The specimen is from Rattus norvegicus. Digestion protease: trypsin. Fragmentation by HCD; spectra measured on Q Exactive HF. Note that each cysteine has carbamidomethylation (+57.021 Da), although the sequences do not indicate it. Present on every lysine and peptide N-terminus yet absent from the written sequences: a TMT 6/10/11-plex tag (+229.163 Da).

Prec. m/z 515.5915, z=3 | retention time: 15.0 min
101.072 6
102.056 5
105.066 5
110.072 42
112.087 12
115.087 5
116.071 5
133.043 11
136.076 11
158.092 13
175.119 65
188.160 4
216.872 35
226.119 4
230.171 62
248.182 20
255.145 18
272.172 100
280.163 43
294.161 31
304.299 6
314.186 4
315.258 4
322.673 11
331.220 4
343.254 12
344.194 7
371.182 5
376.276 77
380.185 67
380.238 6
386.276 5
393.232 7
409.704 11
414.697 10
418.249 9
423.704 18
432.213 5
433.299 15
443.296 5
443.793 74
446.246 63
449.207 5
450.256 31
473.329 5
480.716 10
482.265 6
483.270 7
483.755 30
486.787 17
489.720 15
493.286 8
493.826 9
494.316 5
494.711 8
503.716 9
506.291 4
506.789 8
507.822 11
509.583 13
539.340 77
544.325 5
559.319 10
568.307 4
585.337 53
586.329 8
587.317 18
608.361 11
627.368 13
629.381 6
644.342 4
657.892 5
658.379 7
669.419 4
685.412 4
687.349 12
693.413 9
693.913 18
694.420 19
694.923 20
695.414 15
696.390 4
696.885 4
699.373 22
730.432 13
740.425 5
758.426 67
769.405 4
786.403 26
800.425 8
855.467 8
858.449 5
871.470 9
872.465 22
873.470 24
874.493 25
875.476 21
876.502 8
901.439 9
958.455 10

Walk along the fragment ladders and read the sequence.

Neutral precursor mass: 1543.753 Da, from m/z 515.5915 at charge 3+.

y ladder, starting at 19.018 for water plus a proton, read from the C-terminus:
y1 376.276: +357.258 = K(+229.16)
y2 539.340: +163.064 = Y
y3 699.373: +160.033 = C(+57.02)
y4 786.403: +87.030 = S
y5 901.439: +115.036 = D
y6 958.455: +57.016 = G
Difference between MH+ and the last y ion: 586.30 = residues not identified by this step

Starting from a proton (1.007), the b series reads from the N-terminus:
b1 393.232: +392.225 = Y with the terminal +229.16
b2 450.256: +57.024 = G
b3 587.317: +137.061 = H
b4 644.342: +57.025 = G

With a calculated mass of 1543.750 Da, YGHGDSCYK is the matched peptide.

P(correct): 99%
Assigned peaks:
- 110.072: imm(H)
- 133.043: imm(C(cam))
- 136.076: imm(Y)
- 230.171: tag ion
- 294.161: b3^2+
- 322.673: b4^2+
- 371.182: b5-H2O^2+
- 376.276: y1
- 380.185: b5^2+
- 393.232: b1
- 414.697: b6-H2O^2+
- 423.704: b6^2+
- 450.256: b2
- 494.711: b7-H2O^2+
- 503.716: b7^2+
- 509.583: parent-H2O^3+
- 539.340: y2
- 559.319: a3
- 587.317: b3
- 644.342: b4
- 699.373: y3
- 786.403: y4
- 901.439: y5
- 958.455: y6